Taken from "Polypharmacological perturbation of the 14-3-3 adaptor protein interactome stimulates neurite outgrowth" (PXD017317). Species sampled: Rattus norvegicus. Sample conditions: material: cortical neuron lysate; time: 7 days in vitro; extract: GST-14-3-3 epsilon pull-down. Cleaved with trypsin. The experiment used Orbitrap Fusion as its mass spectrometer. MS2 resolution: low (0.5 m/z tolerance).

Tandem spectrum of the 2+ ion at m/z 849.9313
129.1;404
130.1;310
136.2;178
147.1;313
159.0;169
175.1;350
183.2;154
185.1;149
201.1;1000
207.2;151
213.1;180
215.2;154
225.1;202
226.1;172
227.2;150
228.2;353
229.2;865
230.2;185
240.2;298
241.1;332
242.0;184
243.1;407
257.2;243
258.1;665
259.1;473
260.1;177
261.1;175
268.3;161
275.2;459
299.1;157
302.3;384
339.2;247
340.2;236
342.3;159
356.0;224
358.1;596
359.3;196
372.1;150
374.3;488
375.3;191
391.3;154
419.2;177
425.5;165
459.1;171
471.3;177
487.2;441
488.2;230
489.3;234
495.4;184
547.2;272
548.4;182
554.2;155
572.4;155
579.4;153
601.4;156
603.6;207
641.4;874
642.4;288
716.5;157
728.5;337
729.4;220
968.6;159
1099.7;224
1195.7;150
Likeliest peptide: DLEELNQESPGLVQK
Confidence in the match: 0.99
Modified residues: none
Chemical formula: C72H119N19O28
Calculated monoisotopic mass: 1697.8472 Da
Share of listed intensity explained: 42%
Bond coverage: 7 of 14
Residues whose order the peaks leave open: D1-L2, E4-E8, P10-L12
Fragment assignments:
129.1;404 "y1-18"
130.1;310 "n/a"
136.2;178 "n/a"
147.1;313 "y1"
159.0;169 "n/a"
175.1;350 "n/a"
183.2;154 "n/a"
185.1;149 "n/a"
201.1;1000 "a2"
207.2;151 "n/a"
213.1;180 "n/a"
215.2;154 "n/a"
225.1;202 "n/a"
226.1;172 "n/a"
227.2;150 "n/a"
228.2;353 "n/a"
229.2;865 "b2"
230.2;185 "n/a"
240.2;298 "n/a"
241.1;332 "n/a"
242.0;184 "n/a"
243.1;407 "n/a"
257.2;243 "y2-18"
258.1;665 "y2-17"
259.1;473 "n/a"
260.1;177 "n/a"
261.1;175 "n/a"
268.3;161 "n/a"
275.2;459 "y2"
299.1;157 "n/a"
302.3;384 "n/a"
339.2;247 "n/a"
340.2;236 "n/a"
342.3;159 "n/a"
356.0;224 "n/a"
358.1;596 "b3"
359.3;196 "b3 M+1"
372.1;150 "n/a"
374.3;488 "y3"
375.3;191 "n/a"
391.3;154 "n/a"
419.2;177 "n/a"
425.5;165 "n/a"
459.1;171 "n/a"
471.3;177 "n/a"
487.2;441 "b4 or y4"
488.2;230 "n/a"
489.3;234 "n/a"
495.4;184 "n/a"
547.2;272 "n/a"
548.4;182 "n/a"
554.2;155 "n/a"
572.4;155 "a5"
579.4;153 "n/a"
601.4;156 "n/a"
603.6;207 "n/a"
641.4;874 "y6"
642.4;288 "y6 M+1"
716.5;157 "n/a"
728.5;337 "y7"
729.4;220 "n/a"
968.6;159 "n/a"
1099.7;224 "n/a"
1195.7;150 "y11-17"